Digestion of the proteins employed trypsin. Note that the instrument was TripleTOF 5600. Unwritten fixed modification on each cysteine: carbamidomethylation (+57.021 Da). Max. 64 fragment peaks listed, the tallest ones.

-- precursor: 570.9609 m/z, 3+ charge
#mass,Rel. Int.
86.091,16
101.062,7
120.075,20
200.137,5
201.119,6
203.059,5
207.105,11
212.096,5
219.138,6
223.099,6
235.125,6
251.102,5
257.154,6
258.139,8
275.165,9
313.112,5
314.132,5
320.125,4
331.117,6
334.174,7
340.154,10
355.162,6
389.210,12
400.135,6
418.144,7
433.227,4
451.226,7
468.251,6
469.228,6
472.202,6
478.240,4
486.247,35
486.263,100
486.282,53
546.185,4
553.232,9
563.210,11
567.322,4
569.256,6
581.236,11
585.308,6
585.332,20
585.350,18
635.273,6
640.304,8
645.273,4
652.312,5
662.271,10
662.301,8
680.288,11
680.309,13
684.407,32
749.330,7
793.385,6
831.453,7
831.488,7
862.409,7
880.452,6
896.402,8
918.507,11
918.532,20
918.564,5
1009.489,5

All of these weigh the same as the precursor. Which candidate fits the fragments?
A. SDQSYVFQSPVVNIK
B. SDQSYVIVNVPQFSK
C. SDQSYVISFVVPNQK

C, namely SDQSYVISFVVPNQK. Matches among the b and y ions: 1 for A, 3 for B and 8 for C.

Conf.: 99%
Peak annotations:
389.210	y3
486.263	y4
585.332	y5
684.407	y6
831.488	y7
918.507	y8
680.288	b6
793.385	b7
235.125	y4-NH3²⁺
313.112	b3-H2O
563.210	b5-H2O
662.271	b6-H2O
862.409	b8-H2O
334.174	internal SFV